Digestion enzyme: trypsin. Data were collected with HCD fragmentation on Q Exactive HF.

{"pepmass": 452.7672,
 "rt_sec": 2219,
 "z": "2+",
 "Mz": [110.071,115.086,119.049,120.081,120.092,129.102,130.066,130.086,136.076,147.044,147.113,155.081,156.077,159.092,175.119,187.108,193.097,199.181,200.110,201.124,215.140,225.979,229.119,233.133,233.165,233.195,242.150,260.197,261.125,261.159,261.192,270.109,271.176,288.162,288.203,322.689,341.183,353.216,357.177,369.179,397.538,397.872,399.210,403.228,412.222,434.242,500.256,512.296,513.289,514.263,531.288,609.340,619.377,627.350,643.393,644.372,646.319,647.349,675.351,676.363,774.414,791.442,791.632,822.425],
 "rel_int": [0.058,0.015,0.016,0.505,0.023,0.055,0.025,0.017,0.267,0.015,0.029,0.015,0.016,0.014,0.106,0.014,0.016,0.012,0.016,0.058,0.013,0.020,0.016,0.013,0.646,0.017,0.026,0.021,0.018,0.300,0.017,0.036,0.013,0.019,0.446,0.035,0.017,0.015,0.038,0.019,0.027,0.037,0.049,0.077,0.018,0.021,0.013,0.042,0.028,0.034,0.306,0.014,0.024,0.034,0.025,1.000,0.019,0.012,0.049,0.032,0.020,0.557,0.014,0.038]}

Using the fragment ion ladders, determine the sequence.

Converting the precursor at m/z 452.7672 (2+) to neutral mass gives 903.520 Da.

From a start of water plus a proton (19.018), the y ions read from the C-terminal end:
y1 175.119: +156.101 = R
y2 288.203: +113.084 = L/I
y3 403.228: +115.025 = D
y4 531.288: +128.060 = Q
y5 644.372: +113.084 = L/I
y6 791.442: +147.070 = F
From: last y ion; to: whole peptide (MH+); difference: 113.09 = L/I

The peptide assignment is IFLQDIR, for which the calculated mass is 903.518 Da. The ladders do not distinguish L from I.

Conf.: 99%
What each peak is: 120.081 imm. F | 175.119 y1 | 201.124 int DI-CO | 229.119 int DI | 233.165 a2 | 242.150 int LQ | 261.159 b2 | 271.176 y2-NH3 | 288.203 y2 | 322.689 y5²⁺ | 357.177 int LQD | 403.228 y3 | 514.263 y4-NH3 | 531.288 y4 | 627.350 y5-NH3 | 644.372 y5 | 774.414 y6-NH3 | 791.442 y6